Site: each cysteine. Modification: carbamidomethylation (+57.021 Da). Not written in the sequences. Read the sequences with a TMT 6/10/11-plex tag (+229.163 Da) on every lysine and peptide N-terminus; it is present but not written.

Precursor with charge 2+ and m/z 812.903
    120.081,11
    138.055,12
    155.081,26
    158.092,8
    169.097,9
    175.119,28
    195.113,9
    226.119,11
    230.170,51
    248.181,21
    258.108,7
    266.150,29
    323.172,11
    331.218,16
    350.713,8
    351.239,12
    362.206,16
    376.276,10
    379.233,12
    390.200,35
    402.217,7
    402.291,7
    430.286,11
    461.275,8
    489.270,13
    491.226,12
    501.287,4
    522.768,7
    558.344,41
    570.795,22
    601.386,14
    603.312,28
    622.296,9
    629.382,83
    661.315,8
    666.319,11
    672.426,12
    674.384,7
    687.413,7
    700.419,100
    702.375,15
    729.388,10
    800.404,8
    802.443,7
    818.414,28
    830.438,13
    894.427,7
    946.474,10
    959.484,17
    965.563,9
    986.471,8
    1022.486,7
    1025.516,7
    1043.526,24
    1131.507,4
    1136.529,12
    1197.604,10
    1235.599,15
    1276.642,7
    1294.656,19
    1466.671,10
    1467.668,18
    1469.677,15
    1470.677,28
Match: CVNVQEFEQSR (prob. 99%)
Calculated monoisotopic mass: 1623.7878 Da; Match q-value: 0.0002; From protein: Stonin-1 (STON1, Q9Y6Q2); Residues: 490-500; Neutral mass: 1623.791 Da; Residues the ladder does not order: F7-E8, Q9-S10
Labelled peaks:
y1: 175.12
y5: 666.32
y8: 1022.49
y9: 1136.53
b1: 390.20
b2: 489.27
b3: 603.31
b4: 702.38
b5: 830.44
b6: 959.48
b8: 1235.60
y1-NH3: 158.09
a1: 362.21
a2: 461.28
a4: 674.38
a5: 802.44
imm. F: 120.08
cleaved tag: 230.17

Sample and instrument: This sample is of Homo sapiens origin. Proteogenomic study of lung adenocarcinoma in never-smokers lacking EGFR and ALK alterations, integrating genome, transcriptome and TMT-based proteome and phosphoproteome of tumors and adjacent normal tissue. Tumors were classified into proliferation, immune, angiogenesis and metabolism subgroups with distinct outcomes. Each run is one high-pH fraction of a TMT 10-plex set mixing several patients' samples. Conditions of this sample: material: lung tissue; clinical group: never-smoker lung adenocarcinoma without EGFR or ALK alteration; extract: tryptic peptides, high-pH reversed-phase fraction, global proteome; fraction: 1. Cleavage enzyme: trypsin. Acquisition: HCD on Q Exactive.